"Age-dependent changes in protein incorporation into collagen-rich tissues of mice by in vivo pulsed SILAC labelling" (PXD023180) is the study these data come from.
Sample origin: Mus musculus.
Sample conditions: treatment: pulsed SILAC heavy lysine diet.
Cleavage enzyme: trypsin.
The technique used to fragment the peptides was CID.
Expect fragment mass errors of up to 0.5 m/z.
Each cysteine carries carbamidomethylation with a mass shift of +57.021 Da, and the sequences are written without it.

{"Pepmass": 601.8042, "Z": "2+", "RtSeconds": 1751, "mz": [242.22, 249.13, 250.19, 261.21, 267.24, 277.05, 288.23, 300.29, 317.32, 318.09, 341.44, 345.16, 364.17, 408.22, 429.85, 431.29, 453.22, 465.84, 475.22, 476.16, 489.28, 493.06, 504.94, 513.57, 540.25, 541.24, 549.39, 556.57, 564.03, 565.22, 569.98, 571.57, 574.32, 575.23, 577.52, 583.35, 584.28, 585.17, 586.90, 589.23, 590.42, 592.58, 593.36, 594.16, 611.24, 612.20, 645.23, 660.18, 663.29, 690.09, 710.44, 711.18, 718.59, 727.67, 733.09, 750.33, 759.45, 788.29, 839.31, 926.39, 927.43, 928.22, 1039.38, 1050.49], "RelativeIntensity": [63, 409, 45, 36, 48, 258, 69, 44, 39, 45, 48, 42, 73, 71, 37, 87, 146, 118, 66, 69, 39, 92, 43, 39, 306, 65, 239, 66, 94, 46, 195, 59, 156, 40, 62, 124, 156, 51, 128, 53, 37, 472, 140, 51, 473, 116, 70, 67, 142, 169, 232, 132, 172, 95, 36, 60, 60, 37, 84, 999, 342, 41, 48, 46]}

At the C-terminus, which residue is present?
K, lysine.

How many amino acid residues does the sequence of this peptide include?
Peptide length = 11 residues.

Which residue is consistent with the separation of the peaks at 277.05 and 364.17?
The two peaks differ by 87.12; this matches serine (S), residue mass 87.03.

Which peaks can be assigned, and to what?
249.13 -> a2, 267.24 -> y2, 277.05 -> b2, 364.17 -> b3, 453.22 -> y4, 475.22 -> b4-H2O, 493.06 -> b4, 540.25 -> y5, 541.24 -> y5 isotope, 574.32 -> b5-H2O, 575.23 -> b5-H2O isotope, 592.58 -> prec-H2O(2+), 611.24 -> y6, 612.20 -> y6 isotope, 645.23 -> b6-H2O, 663.29 -> b6, 710.44 -> y7, 750.33 -> b7, 839.31 -> y8, 926.39 -> y9, 927.43 -> y9 isotope, 1050.49 -> b10

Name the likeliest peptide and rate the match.
YLSEVASGENK(+6) [very high, 99%]

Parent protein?
14-3-3 protein beta/alpha (Ywhab, Q9CQV8), residues 130 to 140.

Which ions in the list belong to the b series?
b2, b3, b4, b6, b7 and b10.

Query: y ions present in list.
y2, y4, y5, y6, y7, y8 and y9.

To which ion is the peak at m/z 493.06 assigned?
m/z 493.06: b4, the first 4 residues (YLSE), charge 1+.